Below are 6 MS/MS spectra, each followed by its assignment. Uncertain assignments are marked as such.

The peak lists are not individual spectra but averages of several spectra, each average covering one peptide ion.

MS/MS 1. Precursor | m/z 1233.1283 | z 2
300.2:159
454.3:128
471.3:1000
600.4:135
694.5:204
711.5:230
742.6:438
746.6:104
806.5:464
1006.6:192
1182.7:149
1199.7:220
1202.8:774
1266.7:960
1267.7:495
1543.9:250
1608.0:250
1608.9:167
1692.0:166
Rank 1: LNLAGNQFGGNLPYSISTM(+15.99)PNLK
Match confidence: good, 90%
Share of listed intensity explained: 71%
Annotation:
471.3,y4
806.5,y7
1006.6,y9
1266.7,y11
1608.0,y15
711.5,b7
1199.7,b12
454.3,y4-NH3
600.4,y5-H2O
694.5,b7-NH3
1182.7,b12-NH3
1267.7,y11 isotope
1608.9,y15 isotope

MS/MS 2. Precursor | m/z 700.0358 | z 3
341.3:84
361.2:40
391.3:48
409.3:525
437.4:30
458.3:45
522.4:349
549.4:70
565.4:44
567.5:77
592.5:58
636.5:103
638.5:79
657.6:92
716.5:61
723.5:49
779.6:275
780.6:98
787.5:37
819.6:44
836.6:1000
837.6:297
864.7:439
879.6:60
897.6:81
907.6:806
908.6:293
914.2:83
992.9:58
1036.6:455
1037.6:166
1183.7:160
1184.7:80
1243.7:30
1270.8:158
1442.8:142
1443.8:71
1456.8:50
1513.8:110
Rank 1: LGTVTLAGDSFEAGGSIIHPR
Match confidence: firm, 99%
Share of listed intensity explained: 89%
Annotation:
409.3,y3
522.4,y4
779.6,y7
836.6,y8
907.6,y9
1036.6,y10
1183.7,y11
592.5,y11²⁺
1270.8,y12
1442.8,y14
1513.8,y15
864.7,y17²⁺
458.3,b10²⁺
391.3,y3-H2O
819.6,y8-NH3
567.5,b6-H2O
638.5,b7-H2O
897.6,b10-H2O
723.5,b16-H2O²⁺
914.2,y18²⁺ or b19²⁺
780.6,y7 isotope
837.6,y8 isotope
908.6,y9 isotope
1037.6,y10 isotope
1184.7,y11 isotope
1443.8,y14 isotope

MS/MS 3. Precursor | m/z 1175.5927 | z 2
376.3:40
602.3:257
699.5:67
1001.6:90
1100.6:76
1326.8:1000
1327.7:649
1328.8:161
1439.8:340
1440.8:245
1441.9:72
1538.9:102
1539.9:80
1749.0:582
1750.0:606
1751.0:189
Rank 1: M(+15.99)EPEVPLVIPEVNPEAMANVR
Match confidence: good, 90%
Share of listed intensity explained: 90%
Annotation:
1001.6,y9
1100.6,y10
1326.8,y12
1439.8,y13
1538.9,y14
1749.0,y16
602.3,b5
699.5,b6
1327.7,y12 isotope
1440.8,y13 isotope
1539.9,y14 isotope
1750.0,y16 isotope

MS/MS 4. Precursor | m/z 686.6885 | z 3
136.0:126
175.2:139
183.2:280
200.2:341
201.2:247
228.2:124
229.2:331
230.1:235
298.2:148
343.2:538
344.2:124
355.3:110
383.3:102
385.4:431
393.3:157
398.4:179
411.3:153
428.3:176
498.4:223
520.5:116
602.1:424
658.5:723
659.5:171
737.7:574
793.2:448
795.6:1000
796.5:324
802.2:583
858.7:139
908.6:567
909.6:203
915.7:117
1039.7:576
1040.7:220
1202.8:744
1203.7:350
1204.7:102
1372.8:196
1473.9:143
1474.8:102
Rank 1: LDNIETGIYMLHC(+57.02)LPLR
Match confidence: firm, 99%
Share of listed intensity explained: 81%
Annotation:
175.2,y1
385.4,y3
498.4,y4
658.5,y5
795.6,y6
398.4,y6²⁺
908.6,y7
1039.7,y8
520.5,y8²⁺
1202.8,y9
602.1,y9²⁺
1372.8,y11
1473.9,y12
737.7,y12²⁺
802.2,y13²⁺
858.7,y14²⁺
915.7,y15²⁺
229.2,b2
343.2,b3
793.2,y13-H2O²⁺
428.3,a4
659.5,y5 isotope
796.5,y6 isotope
909.6,y7 isotope
1040.7,y8 isotope
1203.7,y9 isotope
1474.8,y12 isotope

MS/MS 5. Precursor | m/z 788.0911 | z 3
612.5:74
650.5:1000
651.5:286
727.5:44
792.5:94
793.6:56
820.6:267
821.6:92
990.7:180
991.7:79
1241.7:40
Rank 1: LVHLAEEFSQSMGLAVPPAIPR
Match confidence: tentative, 60%
Annotation:
650.5,y6
820.6,y8
990.7,y10
792.5,b7
1241.7,b11
612.5,b11-H2O²⁺
651.5,y6 isotope
793.6,b7 isotope
821.6,y8 isotope
991.7,y10 isotope

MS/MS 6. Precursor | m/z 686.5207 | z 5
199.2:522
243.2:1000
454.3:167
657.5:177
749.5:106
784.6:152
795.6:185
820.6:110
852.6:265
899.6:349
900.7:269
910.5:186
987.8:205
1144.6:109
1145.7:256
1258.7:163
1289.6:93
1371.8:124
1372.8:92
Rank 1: LELINGGMC(+57.02)M(+15.99)HDEAAVHYIDMIDQTTLGHK
Match confidence: speculative, 25%
Next best: LELINGGM(+15.99)C(+57.02)MHDEAAVHYIDMIDQTTLGHK, speculative, 25%; LELINGGMC(+57.02)MHDEAAVHYIDM(+15.99)IDQTTLGHK, speculative, 5%
Annotation under the best match:
454.3,y4
784.6,y7
899.6,y8
1258.7,y11
1371.8,y12
987.8,y26³⁺
243.2,b2
1372.8,y12 isotope

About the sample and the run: Material from Zea mays was analysed. The spectra were recorded with HCD fragmentation. Fragments were measured at unit resolution, so match them within 0.5 m/z.